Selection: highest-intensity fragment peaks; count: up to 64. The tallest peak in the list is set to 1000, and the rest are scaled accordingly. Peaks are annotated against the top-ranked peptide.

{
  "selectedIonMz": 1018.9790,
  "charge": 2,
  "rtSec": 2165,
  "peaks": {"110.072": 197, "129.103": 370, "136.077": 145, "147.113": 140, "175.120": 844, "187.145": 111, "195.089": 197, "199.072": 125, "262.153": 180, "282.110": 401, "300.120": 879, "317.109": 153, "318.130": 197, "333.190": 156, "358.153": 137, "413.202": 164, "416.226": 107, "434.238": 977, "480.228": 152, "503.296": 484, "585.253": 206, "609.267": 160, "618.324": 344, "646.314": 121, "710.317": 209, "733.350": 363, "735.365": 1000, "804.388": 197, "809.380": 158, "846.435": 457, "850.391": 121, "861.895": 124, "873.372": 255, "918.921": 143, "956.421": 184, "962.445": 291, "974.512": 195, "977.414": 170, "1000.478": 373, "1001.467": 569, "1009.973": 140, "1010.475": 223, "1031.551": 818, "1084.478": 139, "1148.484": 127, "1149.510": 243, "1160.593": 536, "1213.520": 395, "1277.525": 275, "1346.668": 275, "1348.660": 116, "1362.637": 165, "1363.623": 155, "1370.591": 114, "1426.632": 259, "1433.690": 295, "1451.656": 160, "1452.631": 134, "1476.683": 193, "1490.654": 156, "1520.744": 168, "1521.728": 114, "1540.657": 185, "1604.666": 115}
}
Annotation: y1 = 175.120; y4 = 503.296; y5 = 618.324; y6 = 733.350; y7 = 846.435; y8 = 974.512; y9 = 1031.551; y10 = 1160.593; y11 = 1346.668; y12 = 1433.690; y13 = 1520.744; y14(2+) = 804.388; y15(2+) = 861.895; y16(2+) = 918.921; y17(2+) = 962.445; b13(2+) = 710.317; precursor-H2O(2+) = 1009.973; precursor-NH3(2+) = 1010.475; int SND = 317.109
Possible peptides:
1. ISNDSSSWEGKLDDTNIR - 99%
Mods: none | Error: -0.6 ppm | Share of listed intensity explained: 36% | Backbone bonds with an ion: 15 of 17 | Order not shown by the fragments: T15-I17

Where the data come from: Protein digestion was performed with trypsin. Peptides were fragmented with HCD.